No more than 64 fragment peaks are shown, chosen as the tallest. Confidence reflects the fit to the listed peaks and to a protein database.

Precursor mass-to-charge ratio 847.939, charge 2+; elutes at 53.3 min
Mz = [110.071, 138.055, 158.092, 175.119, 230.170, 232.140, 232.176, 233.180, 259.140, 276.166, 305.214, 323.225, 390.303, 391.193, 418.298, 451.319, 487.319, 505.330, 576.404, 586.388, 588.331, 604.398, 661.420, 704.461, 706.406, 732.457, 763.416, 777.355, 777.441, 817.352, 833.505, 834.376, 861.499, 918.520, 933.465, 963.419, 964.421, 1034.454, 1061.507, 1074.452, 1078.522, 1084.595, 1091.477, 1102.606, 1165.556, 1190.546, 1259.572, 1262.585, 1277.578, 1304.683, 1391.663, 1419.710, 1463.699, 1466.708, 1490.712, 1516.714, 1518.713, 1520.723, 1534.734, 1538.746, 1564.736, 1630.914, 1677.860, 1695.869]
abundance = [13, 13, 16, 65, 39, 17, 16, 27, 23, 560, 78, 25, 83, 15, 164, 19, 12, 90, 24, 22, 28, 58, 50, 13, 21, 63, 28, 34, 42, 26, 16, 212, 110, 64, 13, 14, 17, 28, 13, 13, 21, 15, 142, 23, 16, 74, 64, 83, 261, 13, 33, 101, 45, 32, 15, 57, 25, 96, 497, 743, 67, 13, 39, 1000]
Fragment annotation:
ion	m/z
y2	276.166
y13	1277.578
y8	834.376
b1	418.298
y11	1091.477
b6	861.499
b12	1419.710
b2	505.330
a1	390.303
intact tag	305.214
y12	1190.546
y1	175.119
b7	918.520
y13-H2O	1259.572
b5	732.457
b3	604.398
b4	661.420
y7	777.355
y10	1034.454
y8-NH3	817.352
a3	576.404
b9	1102.606
y2-NH3	259.140
b3-H2O	586.388
y9 13C	964.421
a6	833.505
y1-NH3	158.092
b9-H2O	1084.595
y3	391.193
y9	963.419
b11	1304.683
a5	704.461
y11-NH3	1074.452
b2-H2O	487.319
Proposed sequence: [TMTpro]-ISVGAEGPSMADTR
Certainty: 99%
Modified residues: a TMTpro tag on the N-terminus; Chemical formula: C64[13C]7H120N18[15N]2O25S; Bonds covered: 11 of 13; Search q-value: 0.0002; Organism: Rattus norvegicus; Order not shown by the fragments: P8-S9, M10-A11

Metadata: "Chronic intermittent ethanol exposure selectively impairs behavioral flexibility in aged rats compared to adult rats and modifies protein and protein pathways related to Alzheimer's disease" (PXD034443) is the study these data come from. Biological source: Rattus norvegicus. The sample: material: hippocampus; time: aged (70 weeks old at start); tmt mix: ethanol gavage and water gavage rats; fraction: 21. Protein cleavage by trypsin. Instrument: Q Exactive HF.